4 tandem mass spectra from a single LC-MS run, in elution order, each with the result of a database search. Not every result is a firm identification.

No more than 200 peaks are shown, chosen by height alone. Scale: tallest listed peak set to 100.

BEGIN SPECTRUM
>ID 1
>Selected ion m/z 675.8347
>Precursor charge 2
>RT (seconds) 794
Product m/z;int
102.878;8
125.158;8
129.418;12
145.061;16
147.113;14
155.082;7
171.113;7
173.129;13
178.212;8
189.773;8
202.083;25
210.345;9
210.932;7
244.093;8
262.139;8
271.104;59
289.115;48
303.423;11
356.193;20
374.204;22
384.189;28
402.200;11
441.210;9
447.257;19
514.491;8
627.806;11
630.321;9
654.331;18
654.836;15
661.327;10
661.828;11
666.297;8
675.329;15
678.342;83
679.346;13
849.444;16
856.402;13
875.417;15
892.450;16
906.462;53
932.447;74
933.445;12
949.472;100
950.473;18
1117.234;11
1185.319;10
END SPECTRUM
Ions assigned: -
Shortlist: not identified

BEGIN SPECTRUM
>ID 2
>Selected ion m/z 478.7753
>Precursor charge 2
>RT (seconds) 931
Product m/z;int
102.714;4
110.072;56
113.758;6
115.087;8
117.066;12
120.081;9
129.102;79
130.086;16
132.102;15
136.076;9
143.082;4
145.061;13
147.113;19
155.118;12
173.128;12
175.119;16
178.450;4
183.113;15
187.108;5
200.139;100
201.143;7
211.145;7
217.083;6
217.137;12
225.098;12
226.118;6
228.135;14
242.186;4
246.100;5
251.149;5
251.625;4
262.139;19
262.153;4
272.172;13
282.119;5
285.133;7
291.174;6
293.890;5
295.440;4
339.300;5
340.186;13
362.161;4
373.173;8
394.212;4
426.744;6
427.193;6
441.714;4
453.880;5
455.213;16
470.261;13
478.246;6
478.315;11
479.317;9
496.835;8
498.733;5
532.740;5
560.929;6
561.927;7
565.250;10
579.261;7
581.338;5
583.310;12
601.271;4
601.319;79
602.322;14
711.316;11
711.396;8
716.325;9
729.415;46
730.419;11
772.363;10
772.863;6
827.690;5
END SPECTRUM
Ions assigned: -
Shortlist: unassigned

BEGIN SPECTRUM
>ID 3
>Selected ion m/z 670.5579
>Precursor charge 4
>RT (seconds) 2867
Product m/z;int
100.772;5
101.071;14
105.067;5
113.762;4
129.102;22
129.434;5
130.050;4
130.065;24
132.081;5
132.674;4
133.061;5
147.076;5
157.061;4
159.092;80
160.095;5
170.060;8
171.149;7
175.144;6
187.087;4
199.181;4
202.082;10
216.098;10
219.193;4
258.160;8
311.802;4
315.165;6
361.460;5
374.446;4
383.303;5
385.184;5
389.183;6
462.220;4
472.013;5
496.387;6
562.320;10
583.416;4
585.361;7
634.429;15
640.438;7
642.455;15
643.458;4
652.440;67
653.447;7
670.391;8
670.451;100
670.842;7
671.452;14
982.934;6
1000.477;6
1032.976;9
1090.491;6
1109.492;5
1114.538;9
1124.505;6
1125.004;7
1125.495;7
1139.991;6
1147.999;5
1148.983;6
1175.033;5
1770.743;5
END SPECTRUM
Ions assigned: -
Shortlist: unknown

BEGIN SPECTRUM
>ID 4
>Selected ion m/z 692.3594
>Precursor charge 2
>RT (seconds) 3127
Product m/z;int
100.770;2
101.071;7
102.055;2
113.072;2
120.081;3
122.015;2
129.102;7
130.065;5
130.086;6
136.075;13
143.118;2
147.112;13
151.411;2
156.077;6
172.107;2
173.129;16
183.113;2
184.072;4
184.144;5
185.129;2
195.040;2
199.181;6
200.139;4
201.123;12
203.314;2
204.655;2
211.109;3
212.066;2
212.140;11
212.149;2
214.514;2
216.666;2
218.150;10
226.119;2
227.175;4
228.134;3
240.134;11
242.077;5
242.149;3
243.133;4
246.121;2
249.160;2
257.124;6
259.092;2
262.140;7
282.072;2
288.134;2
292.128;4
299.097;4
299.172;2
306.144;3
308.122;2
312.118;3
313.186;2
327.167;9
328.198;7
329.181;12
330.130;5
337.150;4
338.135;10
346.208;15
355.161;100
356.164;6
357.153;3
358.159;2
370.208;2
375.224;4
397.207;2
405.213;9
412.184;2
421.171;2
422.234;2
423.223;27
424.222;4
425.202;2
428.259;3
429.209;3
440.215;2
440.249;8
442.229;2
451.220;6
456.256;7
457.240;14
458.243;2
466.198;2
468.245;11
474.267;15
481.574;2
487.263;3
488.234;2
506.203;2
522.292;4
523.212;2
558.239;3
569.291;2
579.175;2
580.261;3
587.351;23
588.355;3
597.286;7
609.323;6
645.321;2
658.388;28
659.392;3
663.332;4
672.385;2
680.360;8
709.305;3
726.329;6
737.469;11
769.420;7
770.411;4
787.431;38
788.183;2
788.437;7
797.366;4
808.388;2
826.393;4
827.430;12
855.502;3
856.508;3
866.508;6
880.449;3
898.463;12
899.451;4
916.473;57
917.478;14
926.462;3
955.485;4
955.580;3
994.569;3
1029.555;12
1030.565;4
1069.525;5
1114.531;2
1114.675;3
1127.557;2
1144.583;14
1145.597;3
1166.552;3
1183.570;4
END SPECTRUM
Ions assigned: -
Shortlist: no confident match

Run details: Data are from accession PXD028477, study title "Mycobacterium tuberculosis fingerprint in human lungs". The study covers Homo sapiens and Mycobacterium tuberculosis H37Rv. Experimental condition: material: exhaled breath condensate; extract: total protein, trypsin digest. The protease here was trypsin. Spectrometer: Q Exactive HF-X.